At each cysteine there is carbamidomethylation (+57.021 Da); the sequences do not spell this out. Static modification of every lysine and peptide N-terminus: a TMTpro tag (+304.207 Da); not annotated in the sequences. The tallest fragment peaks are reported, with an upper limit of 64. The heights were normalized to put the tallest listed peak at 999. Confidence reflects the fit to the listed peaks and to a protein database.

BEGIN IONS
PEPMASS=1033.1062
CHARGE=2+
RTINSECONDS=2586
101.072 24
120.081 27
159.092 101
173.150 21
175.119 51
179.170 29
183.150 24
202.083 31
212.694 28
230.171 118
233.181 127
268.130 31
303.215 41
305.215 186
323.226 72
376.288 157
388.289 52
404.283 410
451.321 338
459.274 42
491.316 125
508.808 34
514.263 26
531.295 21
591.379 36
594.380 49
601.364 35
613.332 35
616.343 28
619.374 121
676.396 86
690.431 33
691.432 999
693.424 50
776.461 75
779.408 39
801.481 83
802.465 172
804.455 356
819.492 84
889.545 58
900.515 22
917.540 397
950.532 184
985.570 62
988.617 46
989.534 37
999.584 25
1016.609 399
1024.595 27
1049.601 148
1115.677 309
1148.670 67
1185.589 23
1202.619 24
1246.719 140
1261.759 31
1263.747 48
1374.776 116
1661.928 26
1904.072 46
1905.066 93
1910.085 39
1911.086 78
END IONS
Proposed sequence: VSQGQLVVMQPE[Methyl]K
Posterior probability: 90%
Other possibilities: none
PTMs: methylation on E12
Theoretical neutral mass: 2064.1898 Da
Explained intensity: 78%
Bond coverage: 12 of 12
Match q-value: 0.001
Protein: Protein disulfide-isomerase A4 (PDIA4, P13667)
Protein positions: 350-362
Species: Homo sapiens
Observed mass: 2064.198 Da
Order not shown by the fragments: none
Peak labels: immonium Q = 101.072, tag ion = 305.215, a1+ = 376.288, b1+ = 404.283, y1+ = 451.321, b2+ = 491.316, a3+ = 591.379, y2+ = 594.380, b3-H2O+ = 601.364, b3+ = 619.374, b4+ = 676.396, y3+ = 691.432, a5+ = 776.461, y4-H2O+ = 801.481, y4-NH3+ = 802.465, b5+ = 804.455, y4+ = 819.492, a6+ = 889.545, b6-NH3+ = 900.515, b6+ = 917.540, y5+ = 950.532, a7+ = 988.617, b7-NH3+ = 999.584, b7+ = 1016.609, precursor-NH3++ = 1024.595, y6+ = 1049.601, b8+ = 1115.677, y7+ = 1148.670, b9+ = 1246.719, y8+ = 1261.759, b10+ = 1374.776, y12+ = 1661.928

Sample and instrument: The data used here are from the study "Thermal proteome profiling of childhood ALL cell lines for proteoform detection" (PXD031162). The specimen is from Homo sapiens. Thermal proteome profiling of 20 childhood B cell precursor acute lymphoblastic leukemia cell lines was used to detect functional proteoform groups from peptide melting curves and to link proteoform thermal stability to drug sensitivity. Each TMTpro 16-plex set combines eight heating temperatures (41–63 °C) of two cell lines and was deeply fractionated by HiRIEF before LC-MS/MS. Experimental condition: material: cells; health: childhood B cell precursor acute lymphoblastic leukemia; extract: soluble protein after heat treatment; fraction: 56. Digest: trypsin. Run on Q Exactive HF, fragmented with HCD.